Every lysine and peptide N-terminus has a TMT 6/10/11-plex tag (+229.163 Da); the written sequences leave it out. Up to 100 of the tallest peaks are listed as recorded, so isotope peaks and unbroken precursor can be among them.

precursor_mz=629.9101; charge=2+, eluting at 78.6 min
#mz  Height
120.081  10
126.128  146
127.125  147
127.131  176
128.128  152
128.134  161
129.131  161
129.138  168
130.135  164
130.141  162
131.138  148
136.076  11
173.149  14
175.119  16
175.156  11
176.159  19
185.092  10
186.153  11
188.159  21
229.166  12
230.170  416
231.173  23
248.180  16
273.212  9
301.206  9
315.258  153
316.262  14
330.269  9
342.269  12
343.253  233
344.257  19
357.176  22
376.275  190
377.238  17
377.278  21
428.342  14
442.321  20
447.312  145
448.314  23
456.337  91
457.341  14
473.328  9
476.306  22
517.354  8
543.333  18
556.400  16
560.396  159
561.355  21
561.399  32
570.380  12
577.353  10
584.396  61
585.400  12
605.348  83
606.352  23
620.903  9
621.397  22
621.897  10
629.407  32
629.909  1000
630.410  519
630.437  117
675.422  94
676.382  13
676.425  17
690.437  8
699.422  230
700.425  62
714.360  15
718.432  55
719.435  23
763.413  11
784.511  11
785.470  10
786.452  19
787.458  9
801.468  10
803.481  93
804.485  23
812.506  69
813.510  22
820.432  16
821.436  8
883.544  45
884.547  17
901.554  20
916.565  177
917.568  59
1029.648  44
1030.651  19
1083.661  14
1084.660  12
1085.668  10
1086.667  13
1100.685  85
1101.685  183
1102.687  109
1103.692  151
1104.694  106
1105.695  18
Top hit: LIQDLAK
ID confidence: 0.55
Competing matches: LLQDLAK (prob. 0.30); ILQDIAK (prob. 0.10)
I/L variants: identical fragment masses.
Observed mass: 1257.806 Da
What each peak is, taking the likeliest candidate:
376.275,y1
447.312,y2
560.396,y3
675.422,y4
803.481,y5
916.565,y6
343.253,b1
456.337,b2
584.396,b3
699.422,b4
812.506,b5
883.544,b6
785.470,y5-H2O
786.452,y5-NH3
315.258,a1
428.342,a2
556.400,a3
784.511,a5
620.903,p-H2O++
621.397,p-NH3++
629.909,p++
357.176,IQD internal
230.170,whole tag
126.128,tag reporter
127.125,tag reporter
127.131,tag reporter
128.128,tag reporter
128.134,tag reporter
129.131,tag reporter
129.138,tag reporter
130.135,tag reporter
130.141,tag reporter
131.138,tag reporter
231.173,whole tag 13C
316.262,a1 13C
344.257,b1 13C
377.278,y1 13C
448.314,y2 13C
457.341,b2 13C
561.399,y3 13C
585.400,b3 13C
621.897,p-NH3++ 13C
630.410,p++ 13C
676.425,y4 13C
700.425,b4 13C
787.458,y5-NH3 13C
804.485,y5 13C
813.510,b5 13C
884.547,b6 13C
917.568,y6 13C

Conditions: The sample was taken from Drosophila melanogaster. The sample: run type: fraction series; strain: w1118; material: thorax (skeletal muscle), male; mixed conditions: age 1 week and 8 weeks; fraction: 2. Enzyme used for proteolysis: trypsin. The mass spectrometer used was Orbitrap Fusion, with HCD as the fragmentation method.